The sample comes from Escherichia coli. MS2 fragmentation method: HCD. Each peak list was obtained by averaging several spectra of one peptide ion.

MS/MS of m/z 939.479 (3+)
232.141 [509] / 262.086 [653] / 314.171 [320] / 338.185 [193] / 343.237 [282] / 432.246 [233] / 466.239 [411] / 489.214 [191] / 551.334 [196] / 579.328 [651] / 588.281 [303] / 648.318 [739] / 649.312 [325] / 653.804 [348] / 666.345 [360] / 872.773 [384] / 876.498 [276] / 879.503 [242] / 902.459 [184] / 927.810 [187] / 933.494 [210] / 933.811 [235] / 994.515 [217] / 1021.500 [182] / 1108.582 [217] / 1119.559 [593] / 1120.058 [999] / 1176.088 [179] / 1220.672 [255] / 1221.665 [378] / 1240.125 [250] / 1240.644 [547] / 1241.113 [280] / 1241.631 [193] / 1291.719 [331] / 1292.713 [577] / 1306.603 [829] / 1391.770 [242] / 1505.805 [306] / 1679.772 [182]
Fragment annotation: 232.141 [y2], 314.171 [IEA internal], 338.185 [b3], 466.239 [b5], 551.334 [a6], 579.328 [b6], 648.318 [y6], 649.312 [y6 13C], 653.804 [y12++], 872.773 [y25+++], 933.494 [p-H2O+++], 933.811 [p-NH3+++], 1021.500 [y19++], 1119.559 [y21++], 1120.058 [y21++ 13C], 1176.088 [y22++], 1240.125 [y24++], 1240.644 [y24++ 13C], 1306.603 [y12]
Plausible peptides:
1) LSHGALPVHLIEATAPESHAHPGFDGR - very likely, 90%
Intensity explained: 57%